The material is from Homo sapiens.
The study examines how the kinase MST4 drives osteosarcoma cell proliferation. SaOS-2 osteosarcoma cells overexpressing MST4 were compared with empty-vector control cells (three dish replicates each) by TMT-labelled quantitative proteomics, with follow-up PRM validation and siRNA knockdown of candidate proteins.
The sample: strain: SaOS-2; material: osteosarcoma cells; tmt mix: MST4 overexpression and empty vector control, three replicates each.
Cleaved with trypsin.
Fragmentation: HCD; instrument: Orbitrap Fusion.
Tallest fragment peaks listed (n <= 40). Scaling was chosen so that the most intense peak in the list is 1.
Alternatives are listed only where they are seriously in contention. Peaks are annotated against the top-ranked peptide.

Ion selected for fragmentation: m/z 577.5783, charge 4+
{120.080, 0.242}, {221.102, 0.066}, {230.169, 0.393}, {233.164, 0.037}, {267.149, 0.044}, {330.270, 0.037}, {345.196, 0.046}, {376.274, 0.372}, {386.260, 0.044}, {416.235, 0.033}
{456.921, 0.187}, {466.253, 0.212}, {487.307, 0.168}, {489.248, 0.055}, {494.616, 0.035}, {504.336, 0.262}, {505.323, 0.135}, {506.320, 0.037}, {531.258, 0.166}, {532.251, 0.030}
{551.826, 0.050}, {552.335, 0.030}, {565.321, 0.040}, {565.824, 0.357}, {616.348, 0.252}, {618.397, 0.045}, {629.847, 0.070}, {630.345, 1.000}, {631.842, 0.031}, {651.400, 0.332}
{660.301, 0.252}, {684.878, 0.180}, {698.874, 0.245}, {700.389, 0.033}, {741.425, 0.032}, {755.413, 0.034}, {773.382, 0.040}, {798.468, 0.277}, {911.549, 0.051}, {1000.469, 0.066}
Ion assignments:
- 376.274: y1
- 504.336: y2
- 651.400: y3
- 798.468: y4
- 911.549: y5
- 345.196: b1
- 416.235: b2
- 531.258: b3
- 660.301: b4
- 773.382: b5
- 565.824: b6^2
- 630.345: b7^2
- 698.874: b8^2
- 466.253: b8^3
- 755.413: b9^2
- 487.307: y2-17
- 120.080: imm(F)
- 230.169: whole tag
Best hit: [+229.1629]-DADEIK[+229.1629]EHLFFQK[+229.1629] [99%]
Mods: a TMT 6/10/11-plex tag on the N-terminus, a TMT 6/10/11-plex tag on K6 and a TMT 6/10/11-plex tag on K13
Elemental formula: C98[13C]12H170N21[15N]3O29
Calculated monoisotopic mass: 2306.2879 Da
Error: -1.7 ppm
Matched intensity: 74%
Organism: Homo sapiens
Residues the ladder does not order: none